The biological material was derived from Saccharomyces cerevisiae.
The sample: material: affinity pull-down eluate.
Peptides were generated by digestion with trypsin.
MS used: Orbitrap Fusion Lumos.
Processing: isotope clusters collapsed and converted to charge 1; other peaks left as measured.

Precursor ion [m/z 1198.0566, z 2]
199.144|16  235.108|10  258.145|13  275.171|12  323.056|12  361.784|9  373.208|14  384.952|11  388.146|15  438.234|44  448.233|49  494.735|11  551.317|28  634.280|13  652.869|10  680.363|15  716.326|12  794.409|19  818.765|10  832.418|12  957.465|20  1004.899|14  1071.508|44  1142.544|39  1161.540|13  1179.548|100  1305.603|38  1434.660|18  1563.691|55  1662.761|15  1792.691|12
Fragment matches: 275.171 is y2 +QK | 438.234 is y3 +Y | 551.317 is y4 +L | 680.363 is y5 +E | 794.409 is y6 +N | 957.465 is y7 +Y | 1071.508 is y8 +N | 1142.544 is y9 +A | 1305.603 is y10 +Y | 1434.660 is y11 +E | 1563.691 is y12 +E | 1662.761 is y13 +V | 199.144 is b2 +VV | 832.418 is b8 | 258.145 is y2-NH3 | 716.326 is b7-NH3 | 235.108 is int(FS) | 388.146 is int(SGEN)
Suggested sequence: VVFSGENVEEYANYNELYQK (near certain)
Modifications: none
Calculated mass: 2394.1016 Da
Cleavages seen: 13 of 19
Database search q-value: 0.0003
Source protein: Nucleolar pre-ribosomal-associated protein 1 (URB1, P34241)
Position in protein: 894-913
Taxon: Saccharomyces cerevisiae
Precursor neutral mass: 2394.099 Da
Order not shown by the fragments: F3-N7, Q19-K20